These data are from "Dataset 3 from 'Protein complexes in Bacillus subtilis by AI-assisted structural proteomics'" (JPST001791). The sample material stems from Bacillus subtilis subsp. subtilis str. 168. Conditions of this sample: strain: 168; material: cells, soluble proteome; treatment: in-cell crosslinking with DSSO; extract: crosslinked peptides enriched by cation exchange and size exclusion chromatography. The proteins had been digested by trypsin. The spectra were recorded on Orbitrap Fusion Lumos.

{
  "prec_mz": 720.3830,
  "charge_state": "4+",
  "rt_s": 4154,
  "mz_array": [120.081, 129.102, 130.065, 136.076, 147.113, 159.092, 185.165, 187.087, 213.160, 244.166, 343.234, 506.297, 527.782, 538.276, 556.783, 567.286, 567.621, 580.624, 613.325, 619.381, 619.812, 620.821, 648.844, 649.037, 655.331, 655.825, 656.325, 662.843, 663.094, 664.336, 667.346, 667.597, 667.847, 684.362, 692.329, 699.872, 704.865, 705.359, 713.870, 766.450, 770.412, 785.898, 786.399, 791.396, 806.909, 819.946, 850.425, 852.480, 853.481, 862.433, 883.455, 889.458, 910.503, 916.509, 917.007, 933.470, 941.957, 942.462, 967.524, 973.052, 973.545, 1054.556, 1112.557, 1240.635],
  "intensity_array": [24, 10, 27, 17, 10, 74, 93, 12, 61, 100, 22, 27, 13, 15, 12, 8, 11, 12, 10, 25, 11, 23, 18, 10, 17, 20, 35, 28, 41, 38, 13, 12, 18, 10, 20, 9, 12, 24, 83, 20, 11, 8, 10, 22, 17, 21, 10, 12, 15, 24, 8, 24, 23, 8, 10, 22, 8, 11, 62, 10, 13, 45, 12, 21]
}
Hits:
* VIPPTDNKFAALNSAVWSGGSFIYVPK 99%
Mods: none
Monoisotopic mass: 2877.5065 Da
Error: -1.3 ppm
Matched intensity: 53%
Backbone bonds with an ion: 13 of 26
Source protein: Iron-sulfur cluster assembly protein SufB (sufB, O32162)
Protein positions: 164-190
Order taken from the database: V1-I2, P3-A15
Ions assigned: 147.113 y1; 244.166 y2; 343.234 y3; 506.297 y4; 619.381 y5; 766.450 y6; 853.481 y7; 910.503 y8; 967.524 y9; 1054.556 y10; 527.782 y10²⁺; 1240.635 y11; 620.821 y11²⁺; 889.458 y25³⁺; 667.346 y25⁴⁺; 213.160 b2; 770.412 b15²⁺; 819.946 b16²⁺; 129.102 y1-H2O; 185.165 a2; 120.081 immonium F; 136.076 immonium Y; 159.092 immonium W; 667.597 y25⁴⁺ iso1; 667.847 y25⁴⁺ iso2